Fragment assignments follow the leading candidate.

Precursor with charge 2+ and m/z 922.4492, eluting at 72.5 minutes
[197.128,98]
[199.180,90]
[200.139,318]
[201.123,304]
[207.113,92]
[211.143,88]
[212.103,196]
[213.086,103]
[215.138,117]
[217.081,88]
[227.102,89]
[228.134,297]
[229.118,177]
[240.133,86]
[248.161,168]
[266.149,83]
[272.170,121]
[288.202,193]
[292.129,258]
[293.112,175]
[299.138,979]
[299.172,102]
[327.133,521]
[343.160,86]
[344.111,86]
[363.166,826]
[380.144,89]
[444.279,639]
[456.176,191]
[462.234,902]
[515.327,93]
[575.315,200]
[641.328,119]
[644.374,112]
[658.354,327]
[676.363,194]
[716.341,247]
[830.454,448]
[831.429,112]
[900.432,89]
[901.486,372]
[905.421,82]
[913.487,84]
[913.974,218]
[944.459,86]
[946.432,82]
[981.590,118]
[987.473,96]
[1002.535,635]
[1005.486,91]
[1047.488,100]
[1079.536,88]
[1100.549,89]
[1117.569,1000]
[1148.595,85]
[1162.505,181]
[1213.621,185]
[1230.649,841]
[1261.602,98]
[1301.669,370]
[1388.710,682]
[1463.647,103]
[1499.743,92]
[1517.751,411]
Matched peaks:
1117.569 y_9
299.138 a_2
1230.649 y_10
1388.710 y_12
1002.535 y_8
327.133 b_2
830.454 y_6
1517.751 y_13
901.486 y_7
1301.669 y_11
200.139 internal-QV-CO
201.123 internal-LD-CO
228.134 internal-QV
288.202 y_2
456.176 b_3
1213.621 y_10-NH3
229.118 internal-LD
293.112 internal-YE
644.374 y_5
515.327 y_4
1499.743 y_13-H2O
380.144 internal-YES
1100.549 y_9-NH3
217.081 internal-ES
Possible sequences:
1) YYESALDTAWEQVLR [99%]
Precursor mass error: +2.7 ppm | Intensity explained: 55% | Cleavages seen: 11 of 14 | Source protein: Methyltransferase FkbM domain-containing protein (PTTT1_LOCUS55608, A0A8J9SKU0) | Protein's organism: Phaeodactylum tricornutum | Observed mass: 1842.884 Da

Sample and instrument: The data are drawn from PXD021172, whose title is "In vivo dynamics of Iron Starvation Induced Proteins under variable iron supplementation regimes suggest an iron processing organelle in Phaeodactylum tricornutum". The material is from Phaeodactylum tricornutum. Experimental condition: material: cells. enzyme=trypsin. Which instrument? Q Exactive Plus.